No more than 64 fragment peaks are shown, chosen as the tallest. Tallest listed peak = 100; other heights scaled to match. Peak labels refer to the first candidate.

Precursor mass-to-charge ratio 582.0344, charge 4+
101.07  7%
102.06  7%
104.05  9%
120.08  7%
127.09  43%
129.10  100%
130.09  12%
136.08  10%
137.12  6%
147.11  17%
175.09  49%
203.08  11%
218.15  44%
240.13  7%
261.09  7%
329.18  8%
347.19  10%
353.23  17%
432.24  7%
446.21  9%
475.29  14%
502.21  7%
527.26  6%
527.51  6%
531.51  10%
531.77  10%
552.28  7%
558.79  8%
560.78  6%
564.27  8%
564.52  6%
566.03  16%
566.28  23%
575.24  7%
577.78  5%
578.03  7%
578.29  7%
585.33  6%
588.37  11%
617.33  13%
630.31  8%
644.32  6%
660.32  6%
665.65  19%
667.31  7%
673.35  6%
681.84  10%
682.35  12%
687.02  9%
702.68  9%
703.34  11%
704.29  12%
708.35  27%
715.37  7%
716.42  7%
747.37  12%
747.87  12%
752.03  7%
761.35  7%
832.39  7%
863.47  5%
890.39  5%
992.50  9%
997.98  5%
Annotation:
  147.11 y1
  218.15 y2
  347.19 y3
  475.29 y4
  588.37 y5
  863.47 y7
  432.24 y7^2+
  992.50 y8
  560.78 y9^2+
  617.33 y10^2+
  681.84 y11^2+
  747.37 y12^2+
  997.98 y16^2+
  665.65 y16^3+
  708.35 y17^3+
  531.51 y17^4+
  752.03 y18^3+
  564.27 y18^4+
  203.08 b2
  446.21 b4
  575.24 b5
  704.29 b6
  832.39 b7
  667.31 b11^2+
  660.32 b16^3+
  703.34 b17^3+
  129.10 y1-H2O
  130.09 y1-NH3
  329.18 y3-H2O
  552.28 y9-NH3^2+
  585.33 y10-CH4SO^2+
  715.37 y12-CH4SO^2+
  175.09 a2
  566.03 precursor-CH4SO^4+
  577.78 precursor-NH3^4+
  261.09 int ME
  502.21 int KDEE
  101.07 imm Q
  102.06 imm E
  104.05 imm M
  531.77 y17^4+ isotope
  564.52 y18^4+ isotope
  566.28 precursor-CH4SO^4+ isotope
  578.03 precursor-NH3^4+ isotope
  578.29 precursor-NH3^4+ 2nd isotope
  682.35 y11^2+ isotope
  747.87 y12^2+ isotope
Possible sequences:
  AMKDEEKMEIQEM(ox)QLKEAK (0.50)
  AMKDEEKMELQEM(ox)QLKEAK (0.50)
Observed mass: 2324.108 Da

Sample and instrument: The sample originates from Homo sapiens. Experimental condition: material: prostate tissue, FFPE radical prostatectomy; extract: whole cell protein extract, FASP digest; method: super-SILAC spike-in, SAX fractionation, Q Exactive. Enzymatic digestion was performed using trypsin. Ion dissociation was performed by HCD.